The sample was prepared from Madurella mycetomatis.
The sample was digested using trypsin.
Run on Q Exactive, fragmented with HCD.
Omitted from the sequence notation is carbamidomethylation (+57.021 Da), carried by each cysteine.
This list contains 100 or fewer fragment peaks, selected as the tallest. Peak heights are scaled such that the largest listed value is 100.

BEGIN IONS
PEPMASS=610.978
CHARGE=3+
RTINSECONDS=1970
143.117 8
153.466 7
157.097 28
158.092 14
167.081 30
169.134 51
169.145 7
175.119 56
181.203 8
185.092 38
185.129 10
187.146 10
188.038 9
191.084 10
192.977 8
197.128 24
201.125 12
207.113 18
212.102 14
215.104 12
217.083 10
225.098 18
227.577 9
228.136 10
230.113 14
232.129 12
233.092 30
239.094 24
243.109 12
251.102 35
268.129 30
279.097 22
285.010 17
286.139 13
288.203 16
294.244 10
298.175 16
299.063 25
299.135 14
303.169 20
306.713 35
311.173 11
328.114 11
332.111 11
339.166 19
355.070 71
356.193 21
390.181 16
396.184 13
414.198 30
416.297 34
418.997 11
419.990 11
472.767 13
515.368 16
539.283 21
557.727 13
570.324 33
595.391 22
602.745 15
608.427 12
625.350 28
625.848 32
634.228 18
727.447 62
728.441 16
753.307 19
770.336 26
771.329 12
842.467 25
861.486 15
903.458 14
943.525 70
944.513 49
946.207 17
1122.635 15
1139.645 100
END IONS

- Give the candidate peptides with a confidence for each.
  YDPSTQPVTDDPVKIR
How sure: 0.99

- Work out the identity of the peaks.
  m/z 1139.645: y10
m/z 943.525: y8
m/z 727.447: y6
m/z 175.119: y1
m/z 306.713: y5^2+
m/z 251.102: a2
m/z 416.297: y3
m/z 570.324: y10^2+
m/z 625.848: y11-18^2+ isotope
m/z 414.198: int(PSTQ)
m/z 268.129: int(PST-18)
m/z 625.350: y11-18^2+
m/z 842.467: y7
m/z 279.097: b2
m/z 595.391: y5-17
m/z 288.203: y2
m/z 515.368: y4
m/z 298.175: int(PVT)
m/z 158.092: y1-17
m/z 286.139: int(PST)
m/z 771.329: b7-18
m/z 332.111: int(TDD)
m/z 328.114: int(DDP)

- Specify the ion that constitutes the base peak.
  Peak at m/z 1139.645, assigned y10: the last 10 residues (PVTDDPVKIR), charge 1+.